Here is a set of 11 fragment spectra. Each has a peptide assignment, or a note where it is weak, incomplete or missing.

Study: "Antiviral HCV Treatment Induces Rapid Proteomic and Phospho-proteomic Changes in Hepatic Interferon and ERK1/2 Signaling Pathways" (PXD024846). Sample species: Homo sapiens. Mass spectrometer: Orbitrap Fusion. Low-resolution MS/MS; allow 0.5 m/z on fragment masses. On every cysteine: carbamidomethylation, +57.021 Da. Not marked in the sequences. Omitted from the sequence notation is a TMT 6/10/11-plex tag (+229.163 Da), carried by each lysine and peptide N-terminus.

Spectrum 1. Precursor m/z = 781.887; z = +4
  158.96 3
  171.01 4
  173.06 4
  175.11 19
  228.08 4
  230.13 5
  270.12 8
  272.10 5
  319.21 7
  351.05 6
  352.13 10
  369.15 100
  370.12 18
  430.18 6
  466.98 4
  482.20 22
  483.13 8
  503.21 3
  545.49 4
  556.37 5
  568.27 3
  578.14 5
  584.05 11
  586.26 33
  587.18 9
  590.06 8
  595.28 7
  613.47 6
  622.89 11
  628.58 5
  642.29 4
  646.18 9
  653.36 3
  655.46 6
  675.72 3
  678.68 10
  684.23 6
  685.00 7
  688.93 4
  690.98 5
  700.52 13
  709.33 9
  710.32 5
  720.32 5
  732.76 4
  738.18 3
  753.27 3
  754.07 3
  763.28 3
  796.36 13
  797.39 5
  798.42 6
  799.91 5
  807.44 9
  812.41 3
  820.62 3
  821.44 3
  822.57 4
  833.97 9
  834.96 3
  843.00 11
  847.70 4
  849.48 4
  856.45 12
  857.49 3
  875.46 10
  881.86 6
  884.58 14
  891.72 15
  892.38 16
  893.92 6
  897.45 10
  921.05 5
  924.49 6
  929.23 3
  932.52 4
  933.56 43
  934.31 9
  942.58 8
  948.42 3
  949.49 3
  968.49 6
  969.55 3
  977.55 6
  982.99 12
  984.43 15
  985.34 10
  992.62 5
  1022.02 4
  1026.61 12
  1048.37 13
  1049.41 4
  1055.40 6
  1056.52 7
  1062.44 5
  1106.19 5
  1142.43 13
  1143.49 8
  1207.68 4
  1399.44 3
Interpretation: TVSS[+79.9663]PPTS[+79.9663]PRPGSAATVSASTSNIIPPR
Chance of being right: 55%
Also possible: TVSS[+79.9663]PPTSPRPGS[+79.9663]AATVSASTSNIIPPR (15%); TVS[+79.9663]SPPTS[+79.9663]PRPGSAATVSASTSNIIPPR (15%)
Explained peaks, assuming the first: y1 175.11 | y2 272.10 | y3 369.15 | y4 482.20 | y5 595.28 | y6 709.33 | y7 796.36 | y8 897.45 | y9 984.43 | y10 1055.40 | y11 1142.43 | b2 430.18 | b4 684.23 | b10 1399.44 | b10^2 700.52 | b14^2 856.45 | b15^2 892.38 | b16^2 942.58 | y3-NH3 352.13 | b4-H3PO4 586.26 | b5-H2O 763.28 | b8-H3PO4 1048.37 | b14-H3PO4^2 807.44 | b15-H3PO4^2 843.00 | b16-H2O^2 933.56 | b17-H2O^2 982.99 | b18-H2O^2 1026.61 | b19-H3PO4^2 1022.02 | y3 iso1 370.12 | y4 iso1 483.13 | b4-H3PO4 iso1 587.18 | y6 iso1 710.32 | y7 iso1 797.39 | y9 iso1 985.34 | b8-H3PO4 iso1 1049.41 | y11 iso1 1143.49

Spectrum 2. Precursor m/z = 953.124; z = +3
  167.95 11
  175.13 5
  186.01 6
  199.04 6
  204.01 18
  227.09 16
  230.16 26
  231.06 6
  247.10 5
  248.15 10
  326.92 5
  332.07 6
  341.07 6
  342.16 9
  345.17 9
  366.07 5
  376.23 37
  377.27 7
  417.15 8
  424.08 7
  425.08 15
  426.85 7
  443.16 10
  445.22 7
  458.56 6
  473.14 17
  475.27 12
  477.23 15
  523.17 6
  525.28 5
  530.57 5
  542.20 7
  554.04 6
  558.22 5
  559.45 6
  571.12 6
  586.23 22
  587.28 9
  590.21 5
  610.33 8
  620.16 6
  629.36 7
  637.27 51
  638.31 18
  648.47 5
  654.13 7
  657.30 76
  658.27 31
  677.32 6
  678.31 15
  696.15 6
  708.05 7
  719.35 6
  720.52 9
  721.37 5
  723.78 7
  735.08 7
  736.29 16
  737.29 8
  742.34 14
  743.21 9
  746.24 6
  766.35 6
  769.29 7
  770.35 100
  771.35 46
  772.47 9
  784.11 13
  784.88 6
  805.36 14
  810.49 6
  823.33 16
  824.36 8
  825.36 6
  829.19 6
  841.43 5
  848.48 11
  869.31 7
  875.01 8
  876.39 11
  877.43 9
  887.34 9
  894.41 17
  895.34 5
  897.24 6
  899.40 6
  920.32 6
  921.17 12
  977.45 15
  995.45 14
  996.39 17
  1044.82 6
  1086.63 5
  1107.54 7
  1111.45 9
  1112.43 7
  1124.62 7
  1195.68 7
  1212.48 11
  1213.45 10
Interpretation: DQIAIPEDT[+79.9663]PENTETASVCTK
Chance of being right: 60%
Also possible: DQIAIPEDTPENT[+79.9663]ETASVCTK (30%); DQIAIPEDTPENTET[+79.9663]ASVCTK (5%)
Explained peaks, assuming the first: y1 376.23 | y2 477.23 | y3 637.27 | y4 736.29 | y5 823.33 | y6 894.41 | y7 995.45 | y8 1124.62 | b1 345.17 | b2 473.14 | b3 586.23 | b4 657.30 | b5 770.35 | b8 1111.45 | y4-NH3 719.35 | y5-H2O 805.36 | y6-H2O 876.39 | y7-H2O 977.45 | a2 445.22 | a3 558.22 | a5 742.34 | b7 or y15^2 996.39 | y1 iso1 377.27 | b3 iso1 587.28 | y3 iso1 638.31 | b4 iso1 658.27 | y4 iso1 737.29 | b5 iso1 771.35 | y5 iso1 824.36 | y6 iso1 895.34 | b8 iso1 1112.43

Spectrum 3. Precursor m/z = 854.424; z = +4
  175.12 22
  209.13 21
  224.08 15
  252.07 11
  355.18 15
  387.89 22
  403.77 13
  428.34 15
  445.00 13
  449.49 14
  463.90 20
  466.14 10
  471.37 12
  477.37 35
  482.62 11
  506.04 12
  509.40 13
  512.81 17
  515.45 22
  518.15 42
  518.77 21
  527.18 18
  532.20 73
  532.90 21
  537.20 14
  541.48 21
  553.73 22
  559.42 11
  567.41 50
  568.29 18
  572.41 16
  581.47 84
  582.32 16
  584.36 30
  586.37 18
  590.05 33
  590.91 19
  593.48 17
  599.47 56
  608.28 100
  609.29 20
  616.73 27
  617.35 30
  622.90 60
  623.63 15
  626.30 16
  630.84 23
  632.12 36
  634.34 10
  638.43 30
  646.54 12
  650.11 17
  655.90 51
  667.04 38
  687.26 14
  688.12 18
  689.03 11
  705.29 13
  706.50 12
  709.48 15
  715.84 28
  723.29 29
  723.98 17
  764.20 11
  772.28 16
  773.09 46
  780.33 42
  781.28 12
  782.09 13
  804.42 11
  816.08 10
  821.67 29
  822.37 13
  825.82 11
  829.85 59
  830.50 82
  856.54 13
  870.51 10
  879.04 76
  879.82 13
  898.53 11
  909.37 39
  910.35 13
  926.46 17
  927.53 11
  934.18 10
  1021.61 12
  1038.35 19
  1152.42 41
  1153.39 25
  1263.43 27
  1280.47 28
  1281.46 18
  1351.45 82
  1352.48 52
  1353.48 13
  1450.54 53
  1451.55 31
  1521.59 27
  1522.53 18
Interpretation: RLSGT[+79.9663]EAHVLGLVNHAVAQNEEGDAAYQR
Chance of being right: 70%
Also possible: RLS[+79.9663]GTEAHVLGLVNHAVAQNEEGDAAYQR (30%)
Explained peaks, assuming the first: y1 175.12 | y3 466.14 | y4 537.20 | y5 608.28 | y6 723.29 | y7 780.33 | y8 909.37 | y9 1038.35 | y10 1152.42 | y11 1280.47 | y12 1351.45 | y13 1450.54 | y14 1521.59 | y19^2 1021.61 | b3 586.37 | b6^2 477.37 | b7^2 512.81 | b8^2 581.47 | b9^2 630.84 | b11^2 715.84 | b14^2 879.04 | b15^3 632.12 | b16^3 655.90 | y6-H2O 705.29 | y11-NH3 1263.43 | b6-H3PO4^2 428.34 | b7-H3PO4 926.46 | b7-H3PO4^2 463.90 | b8-H3PO4^2 532.20 | b10-H3PO4^2 638.43 | b11-H3PO4^2 667.04 | b13-H3PO4^2 773.09 | b15-H3PO4^2 898.53 | b15-H3PO4^3 599.47 | b16-H3PO4^2 934.18 | a2 471.37 | y5 iso1 609.29 | y7 iso1 781.28 | y8 iso1 910.35 | b7-H3PO4 iso1 927.53 | y10 iso1 1153.39 | y11 iso1 1281.46 | y12 iso1 1352.48 | y13 iso1 1451.55 | y14 iso1 1522.53

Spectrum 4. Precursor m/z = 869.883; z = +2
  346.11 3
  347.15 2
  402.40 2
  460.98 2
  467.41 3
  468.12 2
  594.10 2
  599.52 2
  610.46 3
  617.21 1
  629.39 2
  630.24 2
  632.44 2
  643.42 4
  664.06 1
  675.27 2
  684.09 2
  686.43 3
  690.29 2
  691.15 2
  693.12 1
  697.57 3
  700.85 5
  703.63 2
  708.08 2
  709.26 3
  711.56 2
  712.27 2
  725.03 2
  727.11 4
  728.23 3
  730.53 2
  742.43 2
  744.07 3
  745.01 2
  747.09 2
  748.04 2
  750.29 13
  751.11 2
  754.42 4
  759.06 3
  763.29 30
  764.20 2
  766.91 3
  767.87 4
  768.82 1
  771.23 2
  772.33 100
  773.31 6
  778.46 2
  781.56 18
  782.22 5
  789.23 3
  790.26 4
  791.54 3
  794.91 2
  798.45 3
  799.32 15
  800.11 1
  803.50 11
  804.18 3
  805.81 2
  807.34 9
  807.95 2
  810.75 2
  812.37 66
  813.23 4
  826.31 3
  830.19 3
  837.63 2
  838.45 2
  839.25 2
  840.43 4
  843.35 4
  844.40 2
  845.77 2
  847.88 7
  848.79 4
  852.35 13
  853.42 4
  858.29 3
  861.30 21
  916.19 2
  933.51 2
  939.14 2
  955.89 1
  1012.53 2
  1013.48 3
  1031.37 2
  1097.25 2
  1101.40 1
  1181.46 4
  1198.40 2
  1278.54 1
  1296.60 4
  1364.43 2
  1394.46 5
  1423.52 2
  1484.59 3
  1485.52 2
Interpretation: TAS[+79.9663]LTSAAS[+79.9663]VDGNR
Chance of being right: 40%
Also possible: TASLTS[+79.9663]AAS[+79.9663]VDGNR (35%); TASLT[+79.9663]SAAS[+79.9663]VDGNR (20%)
Explained peaks, assuming the first: y3 346.11 | y6 727.11 | y7 798.45 | b2 402.40 | y6-H2O 709.26 | y9-H3PO4 858.29 | b6-H3PO4 772.33 | b7-H3PO4 843.35 | b6-H2O or y8-NH3 852.35 | b6-H3PO4 iso1 773.31 | b7-H3PO4 iso1 844.40

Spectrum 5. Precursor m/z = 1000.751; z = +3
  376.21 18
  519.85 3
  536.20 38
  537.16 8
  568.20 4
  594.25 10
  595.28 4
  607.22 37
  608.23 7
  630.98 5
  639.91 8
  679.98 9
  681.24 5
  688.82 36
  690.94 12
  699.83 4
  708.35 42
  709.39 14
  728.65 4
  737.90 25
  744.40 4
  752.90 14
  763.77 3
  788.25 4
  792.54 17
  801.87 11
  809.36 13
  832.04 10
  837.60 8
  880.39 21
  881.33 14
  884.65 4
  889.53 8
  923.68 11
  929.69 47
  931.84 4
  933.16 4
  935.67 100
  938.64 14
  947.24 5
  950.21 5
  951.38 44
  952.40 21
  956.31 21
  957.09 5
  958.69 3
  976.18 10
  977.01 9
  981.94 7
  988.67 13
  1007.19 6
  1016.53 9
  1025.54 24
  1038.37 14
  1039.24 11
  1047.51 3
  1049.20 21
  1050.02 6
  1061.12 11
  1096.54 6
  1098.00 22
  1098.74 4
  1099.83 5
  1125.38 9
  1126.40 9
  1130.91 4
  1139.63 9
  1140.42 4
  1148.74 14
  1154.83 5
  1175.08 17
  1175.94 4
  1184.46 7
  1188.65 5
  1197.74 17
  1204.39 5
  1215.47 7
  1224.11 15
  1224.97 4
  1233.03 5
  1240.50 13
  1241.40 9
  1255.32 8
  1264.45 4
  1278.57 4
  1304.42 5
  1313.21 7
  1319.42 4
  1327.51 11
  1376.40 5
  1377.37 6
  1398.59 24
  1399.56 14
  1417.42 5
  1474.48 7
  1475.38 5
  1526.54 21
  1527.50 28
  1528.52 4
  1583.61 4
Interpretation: GGSYSQAASSDSAQGS[+79.9663]DM[+15.9949]S[+79.9663]LTACK
Chance of being right: 98%
Cleavages seen: 17 of 23
Explained peaks: y1 376.21 | y2 536.20 | y3 607.22 | y4 708.35 | y7^2 568.20 | y9 1417.42 | y10 1474.48 | y10^2 737.90 | y11^2 801.87 | y14^2 938.64 | y15^2 981.94 | y16^2 1025.54 | y17^2 1061.12 | y18^2 1096.54 | b4 594.25 | b5 681.24 | b6 809.36 | b7 880.39 | b8 951.38 | b9 1038.37 | b10 1125.38 | b11 1240.50 | b12 1327.51 | b13 1398.59 | b13^2 699.83 | b14 1526.54 | b14^2 763.77 | b15 1583.61 | b15^2 792.54 | b21^2 1197.74 | b22^2 1233.03 | y9-H3PO4 1319.42 | y10-H3PO4^2 688.82 | y11-H3PO4^2 752.90 | y12-H3PO4^2 788.25 | y13-H3PO4^2 832.04 | y14-H3PO4^2 889.53 | y16-H2O^2 1016.53 | y18-H3PO4^2 1047.51 | y20-H3PO4^2 1154.83 | b13-H2O^2 690.94 | b20-H3PO4^2 1098.00 | b21-H3PO4^2 1148.74 | b22-H2O^2 1224.11 | y2 iso1 537.16 | b4 iso1 595.28 | y3 iso1 608.23 | y4 iso1 709.39 | b7 iso1 881.33 | b8 iso1 952.40 | b9 iso1 1039.24 | b11 iso1 1241.40 | b13 iso1 1399.56 | y10 iso1 1475.38

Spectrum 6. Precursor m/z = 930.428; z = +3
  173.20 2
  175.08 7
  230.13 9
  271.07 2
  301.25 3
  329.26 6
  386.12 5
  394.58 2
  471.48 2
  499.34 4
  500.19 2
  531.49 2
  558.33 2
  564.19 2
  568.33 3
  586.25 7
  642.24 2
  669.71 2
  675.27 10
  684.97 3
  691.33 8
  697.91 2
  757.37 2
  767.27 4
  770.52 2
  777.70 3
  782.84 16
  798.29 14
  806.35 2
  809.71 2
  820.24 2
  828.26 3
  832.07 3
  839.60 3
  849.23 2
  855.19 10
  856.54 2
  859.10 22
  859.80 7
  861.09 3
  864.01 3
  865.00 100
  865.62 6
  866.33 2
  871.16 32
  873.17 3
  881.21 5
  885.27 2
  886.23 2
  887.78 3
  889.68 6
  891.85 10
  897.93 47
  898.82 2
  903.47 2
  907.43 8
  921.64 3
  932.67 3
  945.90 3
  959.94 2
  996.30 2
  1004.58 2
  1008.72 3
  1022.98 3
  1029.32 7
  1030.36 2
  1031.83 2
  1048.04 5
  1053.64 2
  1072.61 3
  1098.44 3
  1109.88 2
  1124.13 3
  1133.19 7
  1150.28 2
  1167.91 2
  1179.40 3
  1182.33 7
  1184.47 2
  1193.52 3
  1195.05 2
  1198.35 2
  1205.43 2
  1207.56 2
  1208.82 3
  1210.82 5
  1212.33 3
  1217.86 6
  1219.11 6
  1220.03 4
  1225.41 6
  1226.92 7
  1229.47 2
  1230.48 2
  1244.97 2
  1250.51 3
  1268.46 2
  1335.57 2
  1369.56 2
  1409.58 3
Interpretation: VGLSPDSPAGDRNS[+79.9663]VGS[+79.9663]EGSVGSIR
Chance of being right: 60%
Also possible: VGLSPDSPAGDRNS[+79.9663]VGSEGS[+79.9663]VGSIR (25%); VGLSPDSPAGDRNS[+79.9663]VGSEGSVGS[+79.9663]IR (5%)
Explained peaks, assuming the first: y1 175.08 | y7 675.27 | y19^2 996.30 | b1 329.26 | b2 386.12 | b3 499.34 | b4 586.25 | b6 798.29 | b11 1225.41 | b12^2 691.33 | b21^2 1179.40 | y11-H3PO4 1029.32 | y17-H3PO4^2 855.19 | b11-H2O 1207.56 | b16-H3PO4^2 861.09 | y14^2 or b14-H3PO4^2 782.84 | prec-H3PO4^3 897.93 | y11-H3PO4 iso1 1030.36

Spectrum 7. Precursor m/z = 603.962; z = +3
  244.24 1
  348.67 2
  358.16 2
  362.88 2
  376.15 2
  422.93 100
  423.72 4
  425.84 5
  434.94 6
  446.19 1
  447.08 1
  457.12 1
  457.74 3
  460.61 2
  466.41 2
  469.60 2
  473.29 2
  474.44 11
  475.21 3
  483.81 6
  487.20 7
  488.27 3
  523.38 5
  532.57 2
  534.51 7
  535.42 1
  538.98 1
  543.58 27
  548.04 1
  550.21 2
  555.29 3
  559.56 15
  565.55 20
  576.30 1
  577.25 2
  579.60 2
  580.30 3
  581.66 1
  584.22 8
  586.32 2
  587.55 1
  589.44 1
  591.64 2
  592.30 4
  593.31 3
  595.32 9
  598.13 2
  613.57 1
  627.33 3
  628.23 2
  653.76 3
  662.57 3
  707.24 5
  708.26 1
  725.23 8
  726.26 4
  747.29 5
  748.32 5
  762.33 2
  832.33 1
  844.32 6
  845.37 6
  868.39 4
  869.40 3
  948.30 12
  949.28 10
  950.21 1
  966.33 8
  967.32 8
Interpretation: AGS[+79.9663]ISPGSPPYPQSR
Chance of being right: 60%
Also possible: AGSIS[+79.9663]PGSPPYPQSR (40%)
Explained peaks, assuming the first: y4 487.20 | y6 747.29 | y7 844.32 | y7^2 422.93 | y10^2 543.58 | b5 725.23 | b8 966.33 | b5-H3PO4 627.33 | b5-H2O 707.24 | b8-H3PO4 868.39 | b8-H2O 948.30 | b5-H2O iso1 708.26 | b5 iso1 726.26 | b8-H3PO4 iso1 869.40

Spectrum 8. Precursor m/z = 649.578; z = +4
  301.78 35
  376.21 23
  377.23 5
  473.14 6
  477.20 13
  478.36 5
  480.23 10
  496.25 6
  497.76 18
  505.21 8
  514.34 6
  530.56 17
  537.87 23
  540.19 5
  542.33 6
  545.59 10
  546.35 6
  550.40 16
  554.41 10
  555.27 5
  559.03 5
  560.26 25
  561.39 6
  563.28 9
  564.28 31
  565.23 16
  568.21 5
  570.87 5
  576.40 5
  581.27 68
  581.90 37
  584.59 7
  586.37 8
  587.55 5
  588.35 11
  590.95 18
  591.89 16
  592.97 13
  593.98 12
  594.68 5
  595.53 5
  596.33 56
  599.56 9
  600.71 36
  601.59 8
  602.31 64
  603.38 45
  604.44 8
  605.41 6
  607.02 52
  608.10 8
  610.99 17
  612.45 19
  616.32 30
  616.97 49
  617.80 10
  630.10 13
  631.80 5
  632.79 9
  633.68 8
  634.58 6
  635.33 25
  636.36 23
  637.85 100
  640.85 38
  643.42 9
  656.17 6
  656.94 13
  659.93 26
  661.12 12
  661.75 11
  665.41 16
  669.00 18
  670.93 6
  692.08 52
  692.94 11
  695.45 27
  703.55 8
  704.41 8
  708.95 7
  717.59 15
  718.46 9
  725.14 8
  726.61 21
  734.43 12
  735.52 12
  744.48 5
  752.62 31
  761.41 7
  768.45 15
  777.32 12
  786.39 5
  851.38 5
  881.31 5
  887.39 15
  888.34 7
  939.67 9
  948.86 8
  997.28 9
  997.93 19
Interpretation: NLTS[+79.9663]SS[+79.9663]LNDISDKPEK
Chance of being right: 35%
Also possible: NLTS[+79.9663]S[+79.9663]SLNDISDKPEK (35%); NLTSS[+79.9663]S[+79.9663]LNDISDKPEK (20%)
Explained peaks, assuming the first: y1 376.21 | y2 505.21 | y3 602.31 | y3^2 301.78 | y7^2 637.85 | y8^2 695.45 | y9^2 752.62 | b11^2 761.41 | b6-H3PO4 881.31 | b9-H3PO4^2 612.45 | b10-H3PO4^2 669.00 | b14-H3PO4^2 or b13^2 997.28 | y1 iso1 377.23

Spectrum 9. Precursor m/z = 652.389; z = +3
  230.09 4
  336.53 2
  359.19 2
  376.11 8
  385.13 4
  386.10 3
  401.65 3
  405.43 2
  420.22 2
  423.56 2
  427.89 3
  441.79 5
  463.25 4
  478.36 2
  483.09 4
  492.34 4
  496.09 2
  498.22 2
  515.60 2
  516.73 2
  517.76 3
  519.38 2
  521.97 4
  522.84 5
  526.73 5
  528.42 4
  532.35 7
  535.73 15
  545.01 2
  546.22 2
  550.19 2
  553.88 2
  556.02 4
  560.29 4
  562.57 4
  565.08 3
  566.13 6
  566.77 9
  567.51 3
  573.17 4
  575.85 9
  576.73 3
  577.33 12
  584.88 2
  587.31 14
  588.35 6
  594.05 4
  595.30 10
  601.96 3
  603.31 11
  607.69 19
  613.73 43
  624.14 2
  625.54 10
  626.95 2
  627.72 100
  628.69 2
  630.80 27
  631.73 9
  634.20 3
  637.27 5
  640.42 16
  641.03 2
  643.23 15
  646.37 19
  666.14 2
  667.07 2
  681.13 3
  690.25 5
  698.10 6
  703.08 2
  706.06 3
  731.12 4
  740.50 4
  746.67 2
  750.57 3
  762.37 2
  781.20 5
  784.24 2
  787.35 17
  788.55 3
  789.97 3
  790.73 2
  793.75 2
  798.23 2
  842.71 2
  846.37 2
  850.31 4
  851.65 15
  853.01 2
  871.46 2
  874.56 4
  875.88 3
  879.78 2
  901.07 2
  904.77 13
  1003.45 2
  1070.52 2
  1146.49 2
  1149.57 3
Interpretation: KLS[+79.9663]LTSPLNSK
Chance of being right: 98%
Cleavages seen: 6 of 10
Explained peaks: y1 376.11 | y2 463.25 | y3 577.33 | y5 787.35 | y6 874.56 | b1 587.31 | b4-H3PO4^2 441.79 | b5-H3PO4^2 492.34 | b6-H2O^2 575.85 | b8-H3PO4^2 641.03 | b9-H3PO4^2 698.10 | b6-H3PO4^2 or y8-H2O^2 535.73 | prec-H2O^3 646.37 | b1 iso1 588.35

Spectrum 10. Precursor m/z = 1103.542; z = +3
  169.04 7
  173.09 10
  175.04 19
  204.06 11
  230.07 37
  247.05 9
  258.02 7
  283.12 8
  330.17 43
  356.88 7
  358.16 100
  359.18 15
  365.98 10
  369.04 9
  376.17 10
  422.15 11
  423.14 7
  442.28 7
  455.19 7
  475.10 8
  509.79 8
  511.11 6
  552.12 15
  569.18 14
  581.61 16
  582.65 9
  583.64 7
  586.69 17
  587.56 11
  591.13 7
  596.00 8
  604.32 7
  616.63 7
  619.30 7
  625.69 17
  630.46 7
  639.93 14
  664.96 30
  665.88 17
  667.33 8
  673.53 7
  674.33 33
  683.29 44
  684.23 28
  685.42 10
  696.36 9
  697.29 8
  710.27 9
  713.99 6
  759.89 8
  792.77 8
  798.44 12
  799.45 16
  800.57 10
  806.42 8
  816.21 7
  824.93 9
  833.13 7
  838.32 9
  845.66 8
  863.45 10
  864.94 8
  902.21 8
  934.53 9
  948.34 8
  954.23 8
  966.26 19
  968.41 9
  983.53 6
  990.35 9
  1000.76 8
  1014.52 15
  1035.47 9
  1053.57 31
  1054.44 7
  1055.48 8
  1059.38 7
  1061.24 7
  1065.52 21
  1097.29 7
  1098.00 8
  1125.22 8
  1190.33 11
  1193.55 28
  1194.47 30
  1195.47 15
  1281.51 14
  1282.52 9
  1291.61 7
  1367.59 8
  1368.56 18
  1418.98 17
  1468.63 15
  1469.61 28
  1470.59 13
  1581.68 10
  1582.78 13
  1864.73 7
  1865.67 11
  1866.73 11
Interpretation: QPPGTQQSHS[+79.9663]SPGEITSSPQGLDNPALLR
Chance of being right: 45%
Also possible: QPPGTQQSHSS[+79.9663]PGEITSSPQGLDNPALLR (45%); QPPGTQQS[+79.9663]HSSPGEITSSPQGLDNPALLR (5%)
Explained peaks, assuming the first: y1 175.04 | y5 569.18 | y6 683.29 | y7 798.44 | y9 968.41 | y11 1193.55 | y13 1367.59 | y14 1468.63 | y15 1581.68 | y18 1864.73 | b1 358.16 | b2 455.19 | b5 710.27 | b6 838.32 | b8 1053.57 | b9^2 596.00 | b7-H2O 948.34 | b8-H2O 1035.47 | b10-H3PO4^2 630.46 | b11-H3PO4^2 674.33 | a1 330.17 | b1 iso1 359.18 | b8 iso1 1054.44

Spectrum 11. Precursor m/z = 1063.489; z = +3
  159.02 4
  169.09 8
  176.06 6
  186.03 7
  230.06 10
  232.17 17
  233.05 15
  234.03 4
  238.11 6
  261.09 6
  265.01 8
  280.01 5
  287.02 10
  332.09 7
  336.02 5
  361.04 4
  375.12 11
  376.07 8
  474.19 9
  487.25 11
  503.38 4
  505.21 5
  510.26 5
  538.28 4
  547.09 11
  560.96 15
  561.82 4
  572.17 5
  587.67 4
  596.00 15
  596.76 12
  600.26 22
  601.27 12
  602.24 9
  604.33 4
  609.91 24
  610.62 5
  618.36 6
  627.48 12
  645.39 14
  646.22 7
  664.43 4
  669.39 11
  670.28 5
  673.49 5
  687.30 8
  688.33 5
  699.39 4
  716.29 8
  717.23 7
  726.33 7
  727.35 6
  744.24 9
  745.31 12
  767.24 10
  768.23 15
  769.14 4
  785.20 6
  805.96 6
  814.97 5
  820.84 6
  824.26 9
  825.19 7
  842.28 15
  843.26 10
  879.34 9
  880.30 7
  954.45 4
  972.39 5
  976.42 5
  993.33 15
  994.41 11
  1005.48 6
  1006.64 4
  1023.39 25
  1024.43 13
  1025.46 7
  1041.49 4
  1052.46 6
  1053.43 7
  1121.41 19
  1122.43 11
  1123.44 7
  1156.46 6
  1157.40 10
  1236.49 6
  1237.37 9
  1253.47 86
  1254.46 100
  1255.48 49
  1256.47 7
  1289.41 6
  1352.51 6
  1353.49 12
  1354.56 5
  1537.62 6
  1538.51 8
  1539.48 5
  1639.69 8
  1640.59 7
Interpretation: TSSIS[+79.9663]GPLS[+79.9663]PAYTGQVPYNYNQLEGR
Chance of being right: 90%
Cleavages seen: 15 of 25
Explained peaks: y2 232.17 | y3 361.04 | y4 474.19 | y6 716.29 | y7 879.34 | y8 993.33 | y9 1156.46 | y10 1253.47 | y10^2 627.48 | y11 1352.51 | y13 1537.62 | b3 505.21 | b4 618.36 | b5 785.20 | b6 842.28 | b8 1052.46 | y10-NH3 1236.49 | b3-H2O 487.25 | b4-H2O 600.26 | b5-H3PO4 687.30 | b5-H2O 767.24 | b6-H3PO4 744.24 | b6-H2O 824.26 | b8-H3PO4 954.45 | b9-H3PO4 1121.41 | b11-H3PO4 1289.41 | b11-H3PO4^2 645.39 | b14-H3PO4^2 805.96 | b20^2 or y22-H3PO4^2 1237.37 | b6 iso1 843.26 | y8 iso1 994.41 | b9-H3PO4 iso1 1122.43